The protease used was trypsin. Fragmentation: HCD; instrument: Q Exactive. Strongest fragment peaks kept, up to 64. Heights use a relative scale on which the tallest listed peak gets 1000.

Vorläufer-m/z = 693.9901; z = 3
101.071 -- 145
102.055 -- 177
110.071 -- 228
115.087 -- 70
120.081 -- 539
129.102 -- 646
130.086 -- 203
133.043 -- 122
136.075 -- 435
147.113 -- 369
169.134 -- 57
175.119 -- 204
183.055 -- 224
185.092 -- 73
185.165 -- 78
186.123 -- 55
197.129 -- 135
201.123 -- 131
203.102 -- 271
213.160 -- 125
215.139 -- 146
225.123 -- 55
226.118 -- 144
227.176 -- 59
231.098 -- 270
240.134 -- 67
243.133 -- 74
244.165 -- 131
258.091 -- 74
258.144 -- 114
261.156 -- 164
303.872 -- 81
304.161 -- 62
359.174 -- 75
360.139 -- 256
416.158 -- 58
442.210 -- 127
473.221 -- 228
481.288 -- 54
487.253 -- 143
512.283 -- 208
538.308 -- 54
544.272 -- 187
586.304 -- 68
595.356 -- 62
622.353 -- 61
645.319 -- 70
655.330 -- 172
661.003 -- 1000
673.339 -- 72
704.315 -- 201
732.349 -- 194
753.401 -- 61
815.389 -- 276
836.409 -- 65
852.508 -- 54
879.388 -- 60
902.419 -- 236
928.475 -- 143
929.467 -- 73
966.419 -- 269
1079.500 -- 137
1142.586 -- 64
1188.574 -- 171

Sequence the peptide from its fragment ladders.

Charge 3+ and m/z 693.9901 put the neutral mass of the precursor at 2078.948 Da.

Start at 19.018 (water plus a proton) and follow the y series from the C-terminus:
y1 147.113: +128.095 = K
y2 261.156: +114.043 = N
y4 487.253: +226.097 = tentatively E + P, order unknown
y5 544.272: +57.019 = G
y6 645.319: +101.047 = T
y7 732.349: +87.030 = S
y8 879.388: +147.039 = M(+15.99)
y9 966.419: +87.031 = S
y10 1079.500: +113.081 = L/I
From: last y ion; to: whole peptide (MH+); difference: 1000.46 = a gap, left open

b ions, from the N-terminus, starting at a proton (1.007):
b2 231.098: +230.091 = tentatively E + T, or M + V, order unknown
b3 360.139: +129.041 = E
b4 473.221: +113.082 = L/I
b5 586.304: +113.083 = L/I
b6 673.339: +87.035 = S

From b 673.339, y 1079.500 and the neutral mass: 328.12 = a gap, left open

Reading, N- to C-terminus: {230.091}ELLS{328.12}LSM(+15.99)STG{226.097}NK (unresolved stretches are given as masses). L = Leu or Ile.

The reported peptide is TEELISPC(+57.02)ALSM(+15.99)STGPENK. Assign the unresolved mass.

- TE: calculated 230.090, observed 230.091
- PC(+57.02)A: calculated 328.121, observed 328.12
- PE: calculated 226.095, observed 226.097
The peptide's calculated mass is 2078.950 Da.

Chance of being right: 99%
Peak identities: {"y1": 147.113, "y2": 261.156, "y4": 487.253, "y5": 544.272, "y6": 645.319, "y7": 732.349, "y8": 879.388, "y9": 966.419, "y10": 1079.500, "y13^2": 704.315, "b2": 231.098, "b3": 360.139, "b4": 473.221, "b5": 586.304, "b6": 673.339, "y1-18": 129.102, "y1-17": 130.086, "y8-64": 815.389, "y9-64": 902.419, "b6-18": 655.330, "a2": 203.102, "int SPC(+57.02)A": 416.158, "int PC(+57.02)AL": 442.210, "imm(E)": 102.055, "imm(C(cam))": 133.043}